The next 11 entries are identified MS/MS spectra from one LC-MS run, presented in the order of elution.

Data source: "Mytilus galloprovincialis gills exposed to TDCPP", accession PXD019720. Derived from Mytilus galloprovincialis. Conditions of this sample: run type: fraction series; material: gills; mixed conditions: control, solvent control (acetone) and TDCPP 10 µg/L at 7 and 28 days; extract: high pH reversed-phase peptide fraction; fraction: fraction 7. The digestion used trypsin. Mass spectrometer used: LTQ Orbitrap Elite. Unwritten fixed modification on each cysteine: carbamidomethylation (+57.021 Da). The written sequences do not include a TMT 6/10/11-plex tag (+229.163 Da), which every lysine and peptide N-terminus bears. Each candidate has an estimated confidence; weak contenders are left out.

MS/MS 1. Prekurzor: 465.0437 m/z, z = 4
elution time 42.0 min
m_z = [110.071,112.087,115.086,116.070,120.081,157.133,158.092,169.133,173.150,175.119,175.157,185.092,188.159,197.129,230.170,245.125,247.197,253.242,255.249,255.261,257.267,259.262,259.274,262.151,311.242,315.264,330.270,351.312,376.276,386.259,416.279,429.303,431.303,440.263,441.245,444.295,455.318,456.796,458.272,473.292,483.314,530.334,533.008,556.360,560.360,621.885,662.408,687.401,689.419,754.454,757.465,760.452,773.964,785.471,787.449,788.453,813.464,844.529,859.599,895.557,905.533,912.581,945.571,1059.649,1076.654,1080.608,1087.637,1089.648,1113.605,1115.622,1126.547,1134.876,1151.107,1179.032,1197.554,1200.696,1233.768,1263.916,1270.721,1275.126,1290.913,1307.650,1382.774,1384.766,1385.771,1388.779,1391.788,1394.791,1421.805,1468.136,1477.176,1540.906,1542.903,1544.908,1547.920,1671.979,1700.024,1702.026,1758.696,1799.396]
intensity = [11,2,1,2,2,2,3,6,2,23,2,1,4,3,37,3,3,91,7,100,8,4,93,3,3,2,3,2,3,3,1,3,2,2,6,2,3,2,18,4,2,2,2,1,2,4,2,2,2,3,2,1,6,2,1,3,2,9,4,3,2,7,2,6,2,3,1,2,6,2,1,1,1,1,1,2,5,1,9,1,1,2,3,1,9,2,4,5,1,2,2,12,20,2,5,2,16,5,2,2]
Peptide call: KAGETPKPVSR, fairly high
Fragment matches: imm(R-NH3) 112.09, y1-NH3 158.09, y1 175.12, whole tag 230.17, y2-NH3 245.13, y2 262.15, y4-H2O 440.26, y4-NH3 441.25, y6²⁺ 456.80, y4 458.27, b5²⁺ 473.29, b4 844.53, y6-NH3 895.56, y6 912.58, b5 945.57, y10 1270.72

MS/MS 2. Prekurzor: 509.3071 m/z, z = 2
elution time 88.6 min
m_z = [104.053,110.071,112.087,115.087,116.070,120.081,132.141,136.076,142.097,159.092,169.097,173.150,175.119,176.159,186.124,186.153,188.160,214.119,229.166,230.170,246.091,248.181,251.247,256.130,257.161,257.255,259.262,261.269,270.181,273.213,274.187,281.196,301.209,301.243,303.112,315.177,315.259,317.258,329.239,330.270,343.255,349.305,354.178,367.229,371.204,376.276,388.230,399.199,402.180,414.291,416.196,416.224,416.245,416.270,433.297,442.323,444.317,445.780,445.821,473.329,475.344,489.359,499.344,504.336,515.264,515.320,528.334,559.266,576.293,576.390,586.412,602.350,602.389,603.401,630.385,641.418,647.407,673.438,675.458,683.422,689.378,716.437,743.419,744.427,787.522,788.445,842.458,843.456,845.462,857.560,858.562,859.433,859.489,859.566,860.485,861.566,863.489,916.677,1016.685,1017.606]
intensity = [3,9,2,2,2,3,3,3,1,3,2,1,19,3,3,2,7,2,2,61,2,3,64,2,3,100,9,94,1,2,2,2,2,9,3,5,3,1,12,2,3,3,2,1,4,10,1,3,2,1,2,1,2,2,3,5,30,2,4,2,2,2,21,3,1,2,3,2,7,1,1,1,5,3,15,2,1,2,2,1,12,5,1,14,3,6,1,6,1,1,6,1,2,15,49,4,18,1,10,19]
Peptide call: VIGMNVR, high
Fragment matches: imm(M) 104.05, imm(R-NH3) 112.09, y1 175.12, whole tag 230.17, y2-NH3 257.16, y2 274.19, a1 301.24, b1 329.24, y3-NH3 371.20, y3 388.23, b2 442.32, b3 499.34, y5-NH3 559.27, y5 576.29, a4 602.39, b4 630.39, y6 689.38, a5 716.44, b5 744.43, precursor 1017.61

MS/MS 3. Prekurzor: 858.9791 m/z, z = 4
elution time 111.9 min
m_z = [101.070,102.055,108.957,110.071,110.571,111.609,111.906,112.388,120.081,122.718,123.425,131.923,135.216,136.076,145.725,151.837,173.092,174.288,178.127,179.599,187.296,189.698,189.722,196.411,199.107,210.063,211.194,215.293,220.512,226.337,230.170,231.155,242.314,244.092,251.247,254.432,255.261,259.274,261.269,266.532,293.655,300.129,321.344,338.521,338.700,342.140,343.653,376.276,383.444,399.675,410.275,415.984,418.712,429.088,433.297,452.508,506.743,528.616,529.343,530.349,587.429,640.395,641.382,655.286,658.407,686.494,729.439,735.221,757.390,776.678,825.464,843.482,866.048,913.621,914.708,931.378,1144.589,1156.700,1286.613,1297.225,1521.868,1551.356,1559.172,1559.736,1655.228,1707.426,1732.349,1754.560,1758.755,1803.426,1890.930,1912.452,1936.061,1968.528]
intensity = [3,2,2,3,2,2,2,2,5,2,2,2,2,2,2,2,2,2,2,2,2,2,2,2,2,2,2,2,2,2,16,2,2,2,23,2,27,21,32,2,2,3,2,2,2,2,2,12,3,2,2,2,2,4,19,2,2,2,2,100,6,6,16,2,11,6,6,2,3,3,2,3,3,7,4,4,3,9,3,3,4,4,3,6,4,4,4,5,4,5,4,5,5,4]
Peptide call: KVINGADKYSYTFTAENNAQPGK, fairly high
Fragment matches: imm(Q) 101.07, imm(E) 102.06, imm(F) 120.08, imm(Y) 136.08, whole tag 230.17, int GAD 244.09, int NNA 300.13, y1 376.28, y2 433.30, y3 530.35, b1 587.43, y4-H2O 640.40, y4-NH3 641.38, y4 658.41, b2 686.49, y5 729.44, y6 843.48, b4 913.62, b7 1156.70

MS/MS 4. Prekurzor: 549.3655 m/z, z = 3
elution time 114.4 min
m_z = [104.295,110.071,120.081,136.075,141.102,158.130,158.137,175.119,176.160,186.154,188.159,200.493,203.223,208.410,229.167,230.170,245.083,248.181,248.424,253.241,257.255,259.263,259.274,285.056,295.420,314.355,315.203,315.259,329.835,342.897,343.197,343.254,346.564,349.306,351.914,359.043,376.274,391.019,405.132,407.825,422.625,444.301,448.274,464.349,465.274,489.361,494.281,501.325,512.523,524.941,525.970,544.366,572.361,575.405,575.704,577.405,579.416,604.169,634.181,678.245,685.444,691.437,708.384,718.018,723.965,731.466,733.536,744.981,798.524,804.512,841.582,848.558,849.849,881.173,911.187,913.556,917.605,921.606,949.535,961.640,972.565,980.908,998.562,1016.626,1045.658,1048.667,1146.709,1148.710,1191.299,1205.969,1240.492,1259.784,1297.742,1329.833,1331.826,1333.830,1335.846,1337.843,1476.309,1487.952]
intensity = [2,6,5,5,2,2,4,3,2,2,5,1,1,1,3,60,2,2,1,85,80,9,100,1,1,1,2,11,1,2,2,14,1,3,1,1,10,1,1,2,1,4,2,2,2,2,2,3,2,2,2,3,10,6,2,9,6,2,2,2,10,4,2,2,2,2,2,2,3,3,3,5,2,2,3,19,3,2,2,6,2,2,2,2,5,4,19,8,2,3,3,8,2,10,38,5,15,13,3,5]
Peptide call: ITGALLDKK, fairly high
Fragment matches: whole tag 230.17, a1 315.26, b1 343.25, y1 376.27, b2 444.30, b3 501.33, a4 544.37, b4 572.36, b5 685.44, y2 733.54, b6 798.52, y3 848.56, b7 913.56, y4 961.64

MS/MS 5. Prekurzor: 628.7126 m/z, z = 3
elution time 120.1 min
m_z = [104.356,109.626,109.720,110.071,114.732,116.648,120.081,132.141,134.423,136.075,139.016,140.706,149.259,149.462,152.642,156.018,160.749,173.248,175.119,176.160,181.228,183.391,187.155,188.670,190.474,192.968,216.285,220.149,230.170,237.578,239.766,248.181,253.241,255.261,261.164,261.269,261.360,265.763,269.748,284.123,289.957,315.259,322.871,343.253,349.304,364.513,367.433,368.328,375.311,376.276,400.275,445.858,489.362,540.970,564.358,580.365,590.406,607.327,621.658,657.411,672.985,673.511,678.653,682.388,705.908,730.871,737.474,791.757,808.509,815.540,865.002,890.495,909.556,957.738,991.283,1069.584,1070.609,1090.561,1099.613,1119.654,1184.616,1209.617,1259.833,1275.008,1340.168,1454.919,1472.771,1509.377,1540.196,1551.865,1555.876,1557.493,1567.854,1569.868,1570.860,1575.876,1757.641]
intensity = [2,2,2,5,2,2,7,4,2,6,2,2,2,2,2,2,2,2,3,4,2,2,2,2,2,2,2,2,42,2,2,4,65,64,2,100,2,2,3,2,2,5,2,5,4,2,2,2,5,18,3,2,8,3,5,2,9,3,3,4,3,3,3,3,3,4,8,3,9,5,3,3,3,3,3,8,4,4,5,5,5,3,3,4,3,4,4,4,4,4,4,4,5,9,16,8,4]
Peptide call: LKDCTAFTLK, fairly high
Fragment matches: imm(F) 120.08, whole tag 230.17, a1 315.26, b1 343.25, y1 376.28, y2 489.36, y3 590.41, y4 737.47, y5 808.51, b3 815.54, y6 909.56, y7 1069.58, y8 1184.62

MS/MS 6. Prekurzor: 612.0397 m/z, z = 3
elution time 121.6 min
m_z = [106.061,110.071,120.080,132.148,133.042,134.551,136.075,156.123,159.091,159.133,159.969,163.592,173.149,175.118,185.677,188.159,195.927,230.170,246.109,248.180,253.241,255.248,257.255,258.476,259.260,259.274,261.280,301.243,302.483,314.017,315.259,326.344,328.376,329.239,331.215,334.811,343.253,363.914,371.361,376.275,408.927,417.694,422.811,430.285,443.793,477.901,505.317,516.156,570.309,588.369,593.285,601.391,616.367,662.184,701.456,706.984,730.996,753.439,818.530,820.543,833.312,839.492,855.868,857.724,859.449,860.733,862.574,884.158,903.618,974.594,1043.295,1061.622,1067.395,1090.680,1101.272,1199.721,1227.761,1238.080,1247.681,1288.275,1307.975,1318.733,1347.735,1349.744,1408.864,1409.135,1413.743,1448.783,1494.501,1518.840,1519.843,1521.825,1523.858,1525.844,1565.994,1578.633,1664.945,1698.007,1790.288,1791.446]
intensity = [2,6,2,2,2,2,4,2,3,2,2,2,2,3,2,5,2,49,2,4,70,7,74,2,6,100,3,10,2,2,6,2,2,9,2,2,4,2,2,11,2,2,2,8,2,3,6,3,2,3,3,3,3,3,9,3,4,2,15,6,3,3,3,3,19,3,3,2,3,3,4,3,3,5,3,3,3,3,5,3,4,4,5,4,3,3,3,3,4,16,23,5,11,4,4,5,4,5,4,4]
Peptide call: VTWQDLKEK, fairly high
Fragment matches: imm(W) 159.09, whole tag 230.17, a1 301.24, b1 329.24, y1 376.28, b2 430.29, y2 505.32, a3 588.37, b3 616.37, y8²⁺ 753.44, b5 859.45, y3 862.57, y5 1090.68

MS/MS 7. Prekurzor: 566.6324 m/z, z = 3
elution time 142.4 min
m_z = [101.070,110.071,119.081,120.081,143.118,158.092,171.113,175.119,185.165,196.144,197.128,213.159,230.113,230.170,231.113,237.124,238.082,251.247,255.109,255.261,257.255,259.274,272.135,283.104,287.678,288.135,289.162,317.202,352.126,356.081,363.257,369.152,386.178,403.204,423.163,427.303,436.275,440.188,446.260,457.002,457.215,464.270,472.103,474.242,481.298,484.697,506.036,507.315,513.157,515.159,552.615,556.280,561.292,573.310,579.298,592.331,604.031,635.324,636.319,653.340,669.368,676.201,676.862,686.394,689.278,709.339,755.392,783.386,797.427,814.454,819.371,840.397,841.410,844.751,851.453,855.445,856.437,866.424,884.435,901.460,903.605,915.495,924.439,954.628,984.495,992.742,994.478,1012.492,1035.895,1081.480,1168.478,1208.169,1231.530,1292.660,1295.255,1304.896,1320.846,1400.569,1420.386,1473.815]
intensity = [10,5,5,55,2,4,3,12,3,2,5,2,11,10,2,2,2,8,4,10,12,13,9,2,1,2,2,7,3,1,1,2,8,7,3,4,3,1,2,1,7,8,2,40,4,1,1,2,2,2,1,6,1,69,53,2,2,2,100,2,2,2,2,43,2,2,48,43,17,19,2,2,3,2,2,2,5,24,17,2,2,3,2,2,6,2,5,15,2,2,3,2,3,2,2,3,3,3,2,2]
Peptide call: SFDGFTQIVANNR, high
Fragment matches: imm(Q) 101.07, imm(F) 120.08, int VA-CO 143.12, y1-NH3 158.09, int VA 171.11, y1 175.12, int IV-CO 185.17, int IV 213.16, int TQ 230.11, whole tag 230.17, y2-NH3 272.14, y2 289.16, b1 317.20, y3-NH3 386.18, y3 403.20, a2 436.28, b2-H2O 446.26, y4-NH3 457.22, b2 464.27, y4 474.24, y5-NH3 556.28, b3-H2O 561.29, y5 573.31, b3 579.30, b4 636.32, y6-NH3 669.37, y6 686.39, a5 755.39, b5 783.39, y7-NH3 797.43, y7 814.45, a6 856.44, b6-H2O 866.42, b6 884.44, y8 915.50, a7 984.50, b7-H2O 994.48, b7 1012.49

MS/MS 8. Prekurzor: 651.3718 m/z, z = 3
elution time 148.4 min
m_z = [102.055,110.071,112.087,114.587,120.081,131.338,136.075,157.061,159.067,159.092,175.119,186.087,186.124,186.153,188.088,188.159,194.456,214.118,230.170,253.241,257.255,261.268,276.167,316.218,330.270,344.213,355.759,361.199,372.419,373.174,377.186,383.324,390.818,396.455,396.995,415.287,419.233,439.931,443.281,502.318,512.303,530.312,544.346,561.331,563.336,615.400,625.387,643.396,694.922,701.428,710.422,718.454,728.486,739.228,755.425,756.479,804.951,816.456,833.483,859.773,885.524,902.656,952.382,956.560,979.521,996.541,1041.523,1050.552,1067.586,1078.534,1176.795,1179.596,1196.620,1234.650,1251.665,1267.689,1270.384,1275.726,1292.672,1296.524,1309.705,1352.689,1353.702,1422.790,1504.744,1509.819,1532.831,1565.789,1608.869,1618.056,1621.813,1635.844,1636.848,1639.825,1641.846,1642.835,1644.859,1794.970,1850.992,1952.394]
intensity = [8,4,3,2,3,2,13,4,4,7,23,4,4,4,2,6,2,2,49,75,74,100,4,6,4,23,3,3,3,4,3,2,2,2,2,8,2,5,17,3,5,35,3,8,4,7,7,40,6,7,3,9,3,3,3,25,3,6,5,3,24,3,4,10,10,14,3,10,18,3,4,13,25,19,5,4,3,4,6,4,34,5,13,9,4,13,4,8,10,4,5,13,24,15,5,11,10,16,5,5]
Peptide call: NVSLLEAYDKWR, high
Fragment matches: imm(E) 102.06, imm(R-NH3) 112.09, imm(Y) 136.08, imm(W) 159.09, y1 175.12, whole tag 230.17, a1 316.22, b1 344.21, y2 361.20, a2 415.29, b2 443.28, a3 502.32, b3-H2O 512.30, b3 530.31, int KW 544.35, a4 615.40, b4-H2O 625.39, b4 643.40, y3-NH3 701.43, y3 718.45, a5 728.49, y10²⁺ 755.43, b5 756.48, y11²⁺ 804.95, y4-NH3 816.46, y4 833.48, b6 885.52, b7 956.56, y5-NH3 979.52, y5 996.54, y6-NH3 1050.55, y6 1067.59, y7-NH3 1179.60, y7 1196.62, b9 1234.65, y8-NH3 1292.67, y8 1309.71, y9 1422.79, y10 1509.82

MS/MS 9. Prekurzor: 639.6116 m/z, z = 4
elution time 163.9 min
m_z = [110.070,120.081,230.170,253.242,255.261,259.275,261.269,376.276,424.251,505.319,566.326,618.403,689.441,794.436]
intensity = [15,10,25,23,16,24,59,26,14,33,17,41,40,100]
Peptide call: GHAALDPFASGSLQATLALEK, fairly high
Fragment matches: imm(H) 110.07, imm(F) 120.08, whole tag 230.17, y1 376.28, b2 424.25, y2 505.32, b4 566.33, y3 618.40, y4 689.44, b6 794.44

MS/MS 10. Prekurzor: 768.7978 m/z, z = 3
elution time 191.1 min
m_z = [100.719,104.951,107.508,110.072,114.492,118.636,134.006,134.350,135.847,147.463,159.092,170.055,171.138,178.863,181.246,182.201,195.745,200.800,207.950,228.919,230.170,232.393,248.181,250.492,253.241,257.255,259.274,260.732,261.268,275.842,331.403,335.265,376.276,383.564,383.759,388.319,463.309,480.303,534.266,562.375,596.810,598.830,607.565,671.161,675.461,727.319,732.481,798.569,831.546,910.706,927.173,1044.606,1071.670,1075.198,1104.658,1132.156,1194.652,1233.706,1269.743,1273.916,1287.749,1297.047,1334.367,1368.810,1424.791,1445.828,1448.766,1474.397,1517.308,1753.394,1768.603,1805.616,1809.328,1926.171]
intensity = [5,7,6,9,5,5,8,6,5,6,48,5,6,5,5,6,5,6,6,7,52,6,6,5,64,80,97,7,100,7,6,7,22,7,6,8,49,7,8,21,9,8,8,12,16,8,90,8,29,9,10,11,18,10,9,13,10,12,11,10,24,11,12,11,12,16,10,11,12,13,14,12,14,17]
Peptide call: LKELEESWVGLVSK, high
Fragment matches: imm(W) 159.09, whole tag 230.17, y1 376.28, y2 463.31, y3 562.38, y4 675.46, y5 732.48, y6 831.55, b5 1071.67, y8 1104.66, y9 1233.71, b7-H2O 1269.74, b7 1287.75

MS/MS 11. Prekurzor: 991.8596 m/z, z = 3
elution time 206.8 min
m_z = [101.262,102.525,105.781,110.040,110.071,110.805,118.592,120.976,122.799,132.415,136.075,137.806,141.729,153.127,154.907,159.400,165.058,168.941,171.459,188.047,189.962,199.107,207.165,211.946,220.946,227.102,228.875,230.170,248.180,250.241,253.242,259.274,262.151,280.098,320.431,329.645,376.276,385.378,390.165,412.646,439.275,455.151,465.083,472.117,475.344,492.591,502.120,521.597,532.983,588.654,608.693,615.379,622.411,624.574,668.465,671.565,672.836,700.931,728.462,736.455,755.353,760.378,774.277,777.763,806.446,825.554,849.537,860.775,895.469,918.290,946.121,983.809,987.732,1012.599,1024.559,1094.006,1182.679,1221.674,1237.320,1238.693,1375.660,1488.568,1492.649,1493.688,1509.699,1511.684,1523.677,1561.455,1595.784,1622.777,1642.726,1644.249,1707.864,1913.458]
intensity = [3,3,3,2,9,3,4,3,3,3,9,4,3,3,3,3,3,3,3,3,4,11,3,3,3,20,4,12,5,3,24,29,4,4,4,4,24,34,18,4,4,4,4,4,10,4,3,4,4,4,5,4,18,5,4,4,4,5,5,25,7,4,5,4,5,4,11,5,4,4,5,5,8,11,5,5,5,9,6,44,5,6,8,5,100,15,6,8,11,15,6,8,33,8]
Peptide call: RVFIMDNCEDLIPEYLNFVK, fairly high
Fragment matches: imm(Y) 136.08, whole tag 230.17, y1 376.28, int PEY 390.17, y2 475.34, b3-NH3 615.38, y3 622.41, b4-NH3 728.46, y4 736.46, b10²⁺ 755.35, y5 849.54, y6 1012.60, y8-NH3 1221.67, y8 1238.69, b10 1509.70, b11 1622.78